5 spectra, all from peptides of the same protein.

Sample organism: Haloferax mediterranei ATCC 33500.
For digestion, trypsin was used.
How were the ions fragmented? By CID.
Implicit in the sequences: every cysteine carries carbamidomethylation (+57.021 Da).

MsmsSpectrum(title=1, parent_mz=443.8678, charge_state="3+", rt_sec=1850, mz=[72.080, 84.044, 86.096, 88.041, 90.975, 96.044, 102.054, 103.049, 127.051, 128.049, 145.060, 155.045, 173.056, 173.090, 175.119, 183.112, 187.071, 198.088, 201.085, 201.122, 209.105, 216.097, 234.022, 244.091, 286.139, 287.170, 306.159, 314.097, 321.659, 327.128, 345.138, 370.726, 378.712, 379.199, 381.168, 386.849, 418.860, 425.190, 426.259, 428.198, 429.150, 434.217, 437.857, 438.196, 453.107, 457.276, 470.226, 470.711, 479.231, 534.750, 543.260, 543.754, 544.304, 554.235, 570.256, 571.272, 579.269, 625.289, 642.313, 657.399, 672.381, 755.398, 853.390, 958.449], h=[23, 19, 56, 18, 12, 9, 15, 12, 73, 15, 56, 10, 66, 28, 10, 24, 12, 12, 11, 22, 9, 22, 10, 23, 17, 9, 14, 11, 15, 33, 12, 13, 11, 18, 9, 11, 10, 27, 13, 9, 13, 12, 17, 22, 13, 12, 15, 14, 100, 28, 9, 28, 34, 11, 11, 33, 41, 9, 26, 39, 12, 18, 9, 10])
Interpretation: GDAESDLAHQMR
Assignment confidence: 0.99
Fragment matches: {"imm E-H2O": 84.044, "imm L/I": 86.096, "imm E": 102.054, "a2": 145.060, "b2-H2O": 155.045, "b2": 173.056, "internal AE-CO": 173.090, "y1": 175.119, "internal DA": 187.071, "internal AE": 201.085, "a3": 216.097, "b3": 244.091, "y4(2+)": 286.139, "y2": 306.159, "y5(2+)": 321.659, "y3": 434.217, "p-H2O(3+)": 437.857, "p-NH3(3+)": 438.196, "y8-H2O(2+)": 470.226, "y8-NH3(2+)": 470.711, "y8(2+)": 479.231, "y9-H2O(2+)": 534.750, "y9(2+)": 543.754, "y10-H2O(2+)": 570.256, "y4": 571.272, "y10(2+)": 579.269, "y5-NH3": 625.289, "y5": 642.313, "y6": 755.398, "y7-NH3": 853.390}

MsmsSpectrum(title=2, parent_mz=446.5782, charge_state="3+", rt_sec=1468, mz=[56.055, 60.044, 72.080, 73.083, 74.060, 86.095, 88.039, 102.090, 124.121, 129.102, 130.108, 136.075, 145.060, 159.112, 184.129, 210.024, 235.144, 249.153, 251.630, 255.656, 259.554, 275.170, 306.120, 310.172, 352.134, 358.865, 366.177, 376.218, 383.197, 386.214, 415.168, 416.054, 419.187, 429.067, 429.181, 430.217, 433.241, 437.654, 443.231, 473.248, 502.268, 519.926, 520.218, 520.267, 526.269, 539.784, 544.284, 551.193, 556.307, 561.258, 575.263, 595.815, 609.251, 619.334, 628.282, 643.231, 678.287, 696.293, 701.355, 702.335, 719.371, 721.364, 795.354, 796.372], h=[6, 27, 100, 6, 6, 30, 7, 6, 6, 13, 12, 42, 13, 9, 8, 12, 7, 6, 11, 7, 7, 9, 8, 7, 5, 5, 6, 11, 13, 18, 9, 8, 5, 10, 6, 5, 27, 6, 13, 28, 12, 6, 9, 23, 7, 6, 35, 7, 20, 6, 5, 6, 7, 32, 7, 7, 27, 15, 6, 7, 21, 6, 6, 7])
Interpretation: KGQELYVSGTAGK
Assignment confidence: 0.90
Fragment matches: {"imm S": 60.044, "imm V": 72.080, "imm V+i": 73.083, "y1(2+)": 74.060, "imm L/I": 86.095, "y1-H2O": 129.102, "imm Y": 136.075, "internal SG": 145.060, "y6-H2O(2+)": 251.630, "y3": 275.170, "y7(2+)": 310.172, "y4": 376.218, "y8-NH3(2+)": 383.197, "y5": 433.241, "b4": 443.231, "y6-H2O": 502.268, "y6": 520.267, "b5": 556.307, "y7": 619.334, "b6-H2O": 701.355, "b6-NH3": 702.335, "b6": 719.371}
Another precursor seems to contribute: DHLDAGSVASPNR/3 at m/z 446.89, with b3 366.177, y3 386.214, y4 473.248, y5 544.284, b7 696.293

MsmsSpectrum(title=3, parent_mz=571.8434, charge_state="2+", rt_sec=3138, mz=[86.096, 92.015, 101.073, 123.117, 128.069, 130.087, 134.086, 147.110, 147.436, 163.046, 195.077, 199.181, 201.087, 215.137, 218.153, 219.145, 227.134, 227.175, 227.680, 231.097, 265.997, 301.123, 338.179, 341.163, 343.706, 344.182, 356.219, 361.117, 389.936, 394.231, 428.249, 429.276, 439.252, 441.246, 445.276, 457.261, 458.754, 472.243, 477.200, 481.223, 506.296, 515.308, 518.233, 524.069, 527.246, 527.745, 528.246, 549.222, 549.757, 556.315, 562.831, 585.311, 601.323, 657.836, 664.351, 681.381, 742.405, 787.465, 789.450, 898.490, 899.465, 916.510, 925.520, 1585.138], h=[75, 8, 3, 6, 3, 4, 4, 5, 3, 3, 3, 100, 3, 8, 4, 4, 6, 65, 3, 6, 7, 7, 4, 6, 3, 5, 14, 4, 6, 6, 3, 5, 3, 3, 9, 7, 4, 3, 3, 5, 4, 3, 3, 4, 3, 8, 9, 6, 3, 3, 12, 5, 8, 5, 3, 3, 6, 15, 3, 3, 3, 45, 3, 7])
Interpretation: LIETLQQVAK
Assignment confidence: 0.99
Fragment matches: {"imm L/I": 86.096, "y1-NH3": 130.087, "y1": 147.110, "a2": 199.181, "internal TL": 215.137, "y2": 218.153, "b2": 227.175, "internal ET": 231.097, "internal IET": 344.182, "b3": 356.219, "y7(2+)": 394.231, "y4-NH3": 428.249, "b4-H2O": 439.252, "y4": 445.276, "b4": 457.261, "y8(2+)": 458.754, "y9-H2O(2+)": 506.296, "y9(2+)": 515.308, "y5-NH3": 556.315, "p-H2O(2+)": 562.831, "b6-NH3": 681.381, "y7": 787.465, "y8-H2O": 898.490, "y8": 916.510, "b8": 925.520}

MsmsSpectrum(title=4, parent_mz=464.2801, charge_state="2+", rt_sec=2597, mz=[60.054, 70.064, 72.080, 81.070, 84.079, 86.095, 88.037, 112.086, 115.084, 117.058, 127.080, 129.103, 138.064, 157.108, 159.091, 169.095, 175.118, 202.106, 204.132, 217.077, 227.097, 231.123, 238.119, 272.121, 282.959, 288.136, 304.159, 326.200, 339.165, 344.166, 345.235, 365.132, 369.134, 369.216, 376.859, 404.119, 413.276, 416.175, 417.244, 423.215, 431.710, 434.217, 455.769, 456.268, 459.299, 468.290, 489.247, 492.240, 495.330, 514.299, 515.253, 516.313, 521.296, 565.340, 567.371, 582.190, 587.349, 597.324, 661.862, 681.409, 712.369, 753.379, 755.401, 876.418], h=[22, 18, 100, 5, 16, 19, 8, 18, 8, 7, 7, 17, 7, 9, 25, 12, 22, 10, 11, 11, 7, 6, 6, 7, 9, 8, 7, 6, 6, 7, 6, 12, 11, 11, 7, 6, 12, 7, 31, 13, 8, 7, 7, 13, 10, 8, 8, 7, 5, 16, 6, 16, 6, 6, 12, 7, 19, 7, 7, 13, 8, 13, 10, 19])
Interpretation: RIPTVWR
Assignment confidence: 0.90
Fragment matches: {"imm P": 70.064, "imm V": 72.080, "imm L/I": 86.095, "imm R-NH3": 112.086, "y1-H2O": 157.108, "imm W": 159.091, "y1": 175.118, "y2-NH3": 344.166, "p-NH3(2+)": 455.769, "b4": 468.290, "b5": 567.371}

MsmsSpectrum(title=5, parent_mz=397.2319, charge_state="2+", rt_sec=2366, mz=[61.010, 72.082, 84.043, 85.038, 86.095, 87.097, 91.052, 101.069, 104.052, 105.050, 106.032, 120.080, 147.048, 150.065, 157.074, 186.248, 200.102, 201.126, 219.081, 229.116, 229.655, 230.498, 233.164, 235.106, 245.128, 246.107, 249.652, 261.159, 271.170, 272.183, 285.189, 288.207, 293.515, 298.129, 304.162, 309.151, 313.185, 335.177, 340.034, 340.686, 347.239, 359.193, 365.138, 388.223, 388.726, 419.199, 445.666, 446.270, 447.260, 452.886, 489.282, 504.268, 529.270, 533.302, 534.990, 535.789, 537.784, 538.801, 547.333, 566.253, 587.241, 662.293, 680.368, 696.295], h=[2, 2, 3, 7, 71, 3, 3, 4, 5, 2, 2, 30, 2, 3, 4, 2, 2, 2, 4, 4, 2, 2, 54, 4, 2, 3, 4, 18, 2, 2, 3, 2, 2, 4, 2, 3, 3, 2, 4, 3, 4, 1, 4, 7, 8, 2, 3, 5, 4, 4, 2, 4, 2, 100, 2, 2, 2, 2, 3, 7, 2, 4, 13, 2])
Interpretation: LFSGTIR
Assignment confidence: 0.90
Fragment matches: {"imm L/I": 86.095, "imm L/I+i": 87.097, "imm F": 120.080, "a2": 233.164, "internal FS": 235.106, "internal SGT": 246.107, "b2": 261.159, "y6(2+)": 340.686, "internal SGTI": 359.193, "p-H2O(2+)": 388.223, "y4": 446.270, "y5": 533.302, "y6": 680.368}

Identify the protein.
Elongation factor 2 (tef2, I3R1H0).

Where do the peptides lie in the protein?
RIPTVWR (265-271), GDAESDLAHQMR (272-283), LFSGTIR (312-318), KGQELYVSGTAGK (319-331), LIETLQQVAK (406-415).

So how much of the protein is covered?
They cover 49 of 727 residues (7%).